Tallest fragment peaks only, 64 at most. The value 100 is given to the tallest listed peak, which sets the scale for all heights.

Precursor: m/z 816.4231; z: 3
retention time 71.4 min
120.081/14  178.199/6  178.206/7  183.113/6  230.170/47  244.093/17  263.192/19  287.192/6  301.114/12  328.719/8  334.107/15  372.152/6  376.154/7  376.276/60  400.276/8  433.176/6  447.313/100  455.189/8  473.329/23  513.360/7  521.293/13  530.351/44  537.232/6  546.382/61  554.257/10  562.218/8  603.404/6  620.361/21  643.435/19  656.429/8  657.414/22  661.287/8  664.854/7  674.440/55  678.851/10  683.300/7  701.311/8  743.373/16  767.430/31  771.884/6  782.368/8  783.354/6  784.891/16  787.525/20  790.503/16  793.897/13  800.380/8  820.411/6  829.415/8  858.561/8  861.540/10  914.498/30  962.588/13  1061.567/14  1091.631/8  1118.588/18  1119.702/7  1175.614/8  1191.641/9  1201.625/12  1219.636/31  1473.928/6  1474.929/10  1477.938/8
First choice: NEGATVEVVGEM[Oxidation]LDEAIQVAK[TMT6plex] 0.99
Mods: oxidation on M12 and a TMT 6/10/11-plex tag on K21; Formula: C101[13C]4H176N25[15N]O38S; Calculated monoisotopic mass: 2446.2464 Da; Precursor error: +0.4 ppm; Share of listed intensity explained: 48%; Backbone bonds with an ion: 11 of 20
Fragment ions: 447.313 = y2; 546.382 = y3; 376.276 = y1; 674.440 = y4; 230.170 = cleaved tag; 657.414 = y4-NH3; 787.525 = y5; 244.093 = b2; 334.107 = int. GEM[Oxidation]; 301.114 = b3; 554.257 = b6-H2O; 656.429 = y4-H2O; 455.189 = b5-H2O; 782.368 = b8-H2O; 701.311 = b7; 858.561 = y6; 800.380 = b8; 376.154 = int. M[Oxidation]LD; 683.300 = b7-H2O; 783.354 = b8-NH3; 433.176 = int. VGEM[Oxidation]; 372.152 = b4

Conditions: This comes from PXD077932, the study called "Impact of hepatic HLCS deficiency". This sample is of Mus musculus origin. Sample conditions: run type: fraction series; material: liver; genotype: Hlcs floxed; time: 24 h fasted; tmt mix: eGFP-injected control and iCre-injected Hlcs liver knockout; fraction: 24. Proteins were proteolysed with trypsin. Which instrument and fragmentation? Orbitrap Fusion Lumos and HCD.